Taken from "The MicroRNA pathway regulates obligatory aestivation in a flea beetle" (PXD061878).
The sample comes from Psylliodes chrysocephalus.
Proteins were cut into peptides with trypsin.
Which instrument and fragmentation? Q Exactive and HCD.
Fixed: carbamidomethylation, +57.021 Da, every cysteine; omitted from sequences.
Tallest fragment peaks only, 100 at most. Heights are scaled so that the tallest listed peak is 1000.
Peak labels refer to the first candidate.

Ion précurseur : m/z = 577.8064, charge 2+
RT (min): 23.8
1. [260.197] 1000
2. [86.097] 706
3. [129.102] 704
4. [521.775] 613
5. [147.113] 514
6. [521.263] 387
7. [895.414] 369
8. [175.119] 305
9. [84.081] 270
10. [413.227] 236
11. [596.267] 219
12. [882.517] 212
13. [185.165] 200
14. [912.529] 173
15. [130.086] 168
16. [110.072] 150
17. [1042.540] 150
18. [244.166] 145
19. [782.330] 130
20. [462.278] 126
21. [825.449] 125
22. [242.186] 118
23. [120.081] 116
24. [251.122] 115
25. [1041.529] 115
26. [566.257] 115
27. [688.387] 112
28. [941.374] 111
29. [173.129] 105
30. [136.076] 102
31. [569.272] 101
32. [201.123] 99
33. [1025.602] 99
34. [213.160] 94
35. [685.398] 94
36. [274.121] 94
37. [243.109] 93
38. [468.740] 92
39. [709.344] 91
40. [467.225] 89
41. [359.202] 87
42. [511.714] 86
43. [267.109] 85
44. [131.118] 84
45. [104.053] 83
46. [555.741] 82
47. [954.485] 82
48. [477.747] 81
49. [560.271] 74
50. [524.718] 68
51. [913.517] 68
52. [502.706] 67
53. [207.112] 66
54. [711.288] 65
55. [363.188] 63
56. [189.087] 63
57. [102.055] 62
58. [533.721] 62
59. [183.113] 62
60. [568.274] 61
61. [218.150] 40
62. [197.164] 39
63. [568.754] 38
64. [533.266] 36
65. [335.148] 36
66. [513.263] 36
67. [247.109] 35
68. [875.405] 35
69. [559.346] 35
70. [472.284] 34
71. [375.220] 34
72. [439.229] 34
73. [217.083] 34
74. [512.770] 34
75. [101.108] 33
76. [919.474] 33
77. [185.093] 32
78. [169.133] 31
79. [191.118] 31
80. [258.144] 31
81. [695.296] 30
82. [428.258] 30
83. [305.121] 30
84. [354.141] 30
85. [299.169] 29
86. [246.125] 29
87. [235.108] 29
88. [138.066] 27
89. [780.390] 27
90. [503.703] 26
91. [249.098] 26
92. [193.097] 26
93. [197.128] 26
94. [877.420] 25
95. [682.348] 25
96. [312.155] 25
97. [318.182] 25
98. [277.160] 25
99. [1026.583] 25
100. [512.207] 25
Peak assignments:
147.113  y1 +K
260.197  y2 +L
375.220  y3 +D
559.346  y5 +LA
688.387  y6 +E
825.449  y7 +H
413.227  y7^2+
954.485  y8 +E
477.747  y8^2+
1041.529  y9 +S
521.263  y9^2+
201.123  b2 +IS
467.225  b4 +EH
596.267  b5 +E
709.344  b6 +L
780.390  b7 +A
895.414  b8 +D
129.102  y1-18
130.086  y1-17
242.186  y2-18
468.740  y8-18^2+
183.113  b2-18
312.155  b3-18
173.129  a2
439.229  a4
568.274  a5
189.087  SE-28 internal
217.083  SE internal
249.098  EH-18 internal
267.109  EH internal
354.141  SEH internal
84.081  immonium K-17
86.097  immonium L/I
101.108  immonium K
102.055  immonium E
110.072  immonium H
1042.540  y9 M+1
Interpretation: ISEHELADLK
ID confidence: confident
Runners-up: nothing close
Chemical formula: C50H83N13O18
Bond coverage: 9 of 9
Species: Psylliodes chrysocephalus